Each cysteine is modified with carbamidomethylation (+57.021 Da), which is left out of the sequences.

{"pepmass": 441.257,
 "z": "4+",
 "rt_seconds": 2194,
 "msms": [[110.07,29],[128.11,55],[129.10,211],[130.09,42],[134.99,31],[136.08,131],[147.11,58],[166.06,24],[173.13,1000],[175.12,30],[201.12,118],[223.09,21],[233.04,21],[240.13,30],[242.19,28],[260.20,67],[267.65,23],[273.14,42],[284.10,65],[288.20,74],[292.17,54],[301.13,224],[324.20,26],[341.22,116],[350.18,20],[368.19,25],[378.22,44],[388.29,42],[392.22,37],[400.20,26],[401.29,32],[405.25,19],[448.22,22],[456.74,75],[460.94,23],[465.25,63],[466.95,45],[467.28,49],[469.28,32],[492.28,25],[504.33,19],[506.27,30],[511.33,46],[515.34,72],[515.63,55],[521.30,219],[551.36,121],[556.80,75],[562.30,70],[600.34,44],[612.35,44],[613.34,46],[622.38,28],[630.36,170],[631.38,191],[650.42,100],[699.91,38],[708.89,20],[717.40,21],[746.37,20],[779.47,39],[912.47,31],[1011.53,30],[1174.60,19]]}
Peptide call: SIYHVRNIEVYKLK
Estimated probability: 0.99
Modifications: none; Formula: C82H132N22O21; Calculated mass: 1760.9937 Da; Matched intensity: 65%; Bond coverage: 9 of 13; From protein: Lariat debranching enzyme (DBR1, Q9UK59); Species: Homo sapiens; Precursor neutral mass: 1760.999 Da
Explained peaks: a2 = 173.13 | YH internal = 301.13 | y12^3 = 521.30 | y1-H2O = 129.10 | y10^2 = 631.38 | imm(Y) = 136.08 | y4 = 551.36 | b2 = 201.12 | y5 = 650.42 | b9^2 = 556.80 | y2 = 260.20 | y1 = 147.11 | YK internal = 292.17 | y11^3 iso1 = 467.28 | y11^3 = 466.95 | YH-CO internal = 273.14 | y3 = 388.29 | y1-NH3 = 130.09 | y6 = 779.47 | y11^2 = 699.91 | imm(H) = 110.07 | y10-H2O^2 = 622.38 | y2-H2O = 242.19 | YHV internal = 400.20 | b8^2 = 492.28 | YKL internal = 405.25

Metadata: This sample is of Homo sapiens origin. The proteins were cleaved with trypsin. Dissociation method: HCD.